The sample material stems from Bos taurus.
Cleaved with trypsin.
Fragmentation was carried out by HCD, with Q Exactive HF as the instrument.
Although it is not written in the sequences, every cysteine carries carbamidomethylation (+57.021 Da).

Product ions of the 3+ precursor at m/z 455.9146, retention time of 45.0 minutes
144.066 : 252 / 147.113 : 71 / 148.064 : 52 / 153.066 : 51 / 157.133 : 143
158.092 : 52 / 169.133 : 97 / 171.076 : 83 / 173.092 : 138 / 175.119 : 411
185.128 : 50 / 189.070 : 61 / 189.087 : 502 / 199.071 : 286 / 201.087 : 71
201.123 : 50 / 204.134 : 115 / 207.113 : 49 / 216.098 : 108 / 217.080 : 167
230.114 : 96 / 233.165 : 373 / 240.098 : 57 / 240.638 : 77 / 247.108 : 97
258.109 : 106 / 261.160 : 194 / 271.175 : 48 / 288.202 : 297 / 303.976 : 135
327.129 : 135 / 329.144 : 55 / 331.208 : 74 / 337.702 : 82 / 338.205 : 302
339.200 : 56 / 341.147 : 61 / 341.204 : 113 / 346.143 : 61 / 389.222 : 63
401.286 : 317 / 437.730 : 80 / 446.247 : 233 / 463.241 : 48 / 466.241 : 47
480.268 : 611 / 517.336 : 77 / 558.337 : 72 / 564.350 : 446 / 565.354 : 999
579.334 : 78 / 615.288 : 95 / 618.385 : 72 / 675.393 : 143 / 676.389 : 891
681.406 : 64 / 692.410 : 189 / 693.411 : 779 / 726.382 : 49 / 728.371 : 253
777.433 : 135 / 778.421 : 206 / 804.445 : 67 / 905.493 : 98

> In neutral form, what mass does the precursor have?
Using (m/z − 1.00728) × 3, the mass is 1364.722 Da.

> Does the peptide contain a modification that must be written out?
No, there is none to report.

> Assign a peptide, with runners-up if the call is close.
LFAEGATPVPHAR, 0.99

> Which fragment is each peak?
175.119 is y1 +R, 480.268 is y4 +PHA, 240.638 is y4²⁺, 579.334 is y5 +V, 676.389 is y6 +P, 777.433 is y7 +T, 389.222 is y7²⁺, 905.493 is y9 +GA, 261.160 is b2 +LF, 158.092 is y1-NH3, 463.241 is y4-NH3, 233.165 is a2, 230.114 is internal-GAT, 240.098 is internal-AEG-H2O, 258.109 is internal-AEG, 329.144 is internal-AEGA

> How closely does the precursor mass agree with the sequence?
m/z (calc) = 455.9140; error = +1.4 ppm.

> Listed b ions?
b2.

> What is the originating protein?
Nicotinate-nucleotide pyrophosphorylase [carboxylating] (QPRT, Q3T063), residues 285 to 297.

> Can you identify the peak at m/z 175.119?
That peak, m/z 175.119, is y1: the last residue (R), charge 1+.